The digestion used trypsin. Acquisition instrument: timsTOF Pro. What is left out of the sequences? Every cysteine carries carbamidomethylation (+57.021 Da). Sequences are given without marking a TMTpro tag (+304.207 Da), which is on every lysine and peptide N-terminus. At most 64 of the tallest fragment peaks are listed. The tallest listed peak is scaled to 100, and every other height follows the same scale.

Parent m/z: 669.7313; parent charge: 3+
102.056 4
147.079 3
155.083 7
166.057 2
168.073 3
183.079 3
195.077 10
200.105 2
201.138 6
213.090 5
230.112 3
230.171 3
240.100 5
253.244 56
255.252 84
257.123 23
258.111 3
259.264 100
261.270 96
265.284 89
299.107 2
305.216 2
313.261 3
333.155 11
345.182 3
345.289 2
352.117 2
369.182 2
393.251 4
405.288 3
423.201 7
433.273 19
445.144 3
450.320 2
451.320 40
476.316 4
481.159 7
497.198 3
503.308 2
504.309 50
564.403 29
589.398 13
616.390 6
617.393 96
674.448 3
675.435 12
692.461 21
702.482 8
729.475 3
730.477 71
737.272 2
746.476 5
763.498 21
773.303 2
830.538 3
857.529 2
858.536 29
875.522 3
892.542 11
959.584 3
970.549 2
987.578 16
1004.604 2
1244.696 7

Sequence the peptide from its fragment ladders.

The 3+ precursor at m/z 669.7313 corresponds to a neutral mass of 2006.172 Da.

y series read C-terminus first; origin at water plus a proton (19.018):
y1 451.320: +432.302 = K(+304.21)
y2 564.403: +113.083 = L/I
y3 692.461: +128.058 = Q
y4 763.498: +71.037 = A
y5 892.542: +129.044 = E
Taking the last y ion from MH+ leaves 1114.64 = an unread stretch

Series: b; read from: N-terminus; start: a proton (1.007):
b1 433.273: +432.266 = Q with the terminal +304.21
b2 504.309: +71.036 = A
b3 617.393: +113.084 = L/I
b4 730.477: +113.084 = L/I
b5 858.536: +128.059 = Q
b6 987.578: +129.042 = E

Joining the ladders at b 987.578 and y 892.542: 128.07 = Q

Result: QALIQEQEAQIK, 2006.166 Da (calculated). The steps do not tell L from I, so the letters chosen there are not shown by the ladders.

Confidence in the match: 0.99
Assigned peaks: y1 451.32 | y2 564.40 | y3 692.46 | y4 763.50 | y5 892.54 | b1 433.27 | b2 504.31 | b3 617.39 | b4 730.48 | b5 858.54 | b6 987.58 | y3-H2O 674.45 | y3-NH3 675.44 | y4-NH3 746.48 | y5-NH3 875.52 | b6-NH3 970.55 | a2 476.32 | a3 589.40 | a4 702.48 | a5 830.54 | a6 959.58 | immonium E 102.06 | tag ion 305.22